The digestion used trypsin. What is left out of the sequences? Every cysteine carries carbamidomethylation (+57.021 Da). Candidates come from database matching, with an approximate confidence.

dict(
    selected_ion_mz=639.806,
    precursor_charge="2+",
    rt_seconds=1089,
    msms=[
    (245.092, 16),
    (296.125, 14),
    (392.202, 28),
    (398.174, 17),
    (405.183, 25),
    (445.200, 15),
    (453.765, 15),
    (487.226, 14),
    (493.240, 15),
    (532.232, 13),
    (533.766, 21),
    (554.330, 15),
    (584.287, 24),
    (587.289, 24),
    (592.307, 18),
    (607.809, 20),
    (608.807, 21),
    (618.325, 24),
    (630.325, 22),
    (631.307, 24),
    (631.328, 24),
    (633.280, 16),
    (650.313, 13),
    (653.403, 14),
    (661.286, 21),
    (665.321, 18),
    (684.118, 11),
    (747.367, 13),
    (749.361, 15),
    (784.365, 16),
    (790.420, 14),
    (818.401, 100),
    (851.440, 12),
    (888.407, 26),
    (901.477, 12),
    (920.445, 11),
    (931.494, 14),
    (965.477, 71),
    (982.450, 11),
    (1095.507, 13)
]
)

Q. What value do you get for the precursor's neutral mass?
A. It is 1277.597 Da, since (m/z − 1.00728) × 2 gives that value.

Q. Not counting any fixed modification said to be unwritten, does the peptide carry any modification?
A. Yes. Modification entry: oxidation on M10.

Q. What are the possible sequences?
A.
#1 SPEFAEINPM(ox)K [99%]

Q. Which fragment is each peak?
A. {"296.13": "b(3)-H2O", "532.23": "b(5)", "554.33": "y(5)-CH4SO", "587.29": "y(10)-H2O 2+", "618.33": "y(5)", "661.29": "b(6)", "747.37": "y(6)", "818.40": "y(7)", "888.41": "b(8)", "901.48": "y(8)-CH4SO", "965.48": "y(8)"}

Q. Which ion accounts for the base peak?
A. m/z: 818.401 | Ion: y(7) | Description: the last 7 residues (AEINPMK), charge 1+

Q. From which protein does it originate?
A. glutathione transferase (LOC104242772, A0A1U7YBI6, Nicotiana sylvestris), residues 42 to 52; the same sequence is also encoded elsewhere (other genes: 2).

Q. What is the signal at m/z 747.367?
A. The ion at m/z 747.367 is y(6), corresponding to the last 6 residues (EINPMK), charge 1+.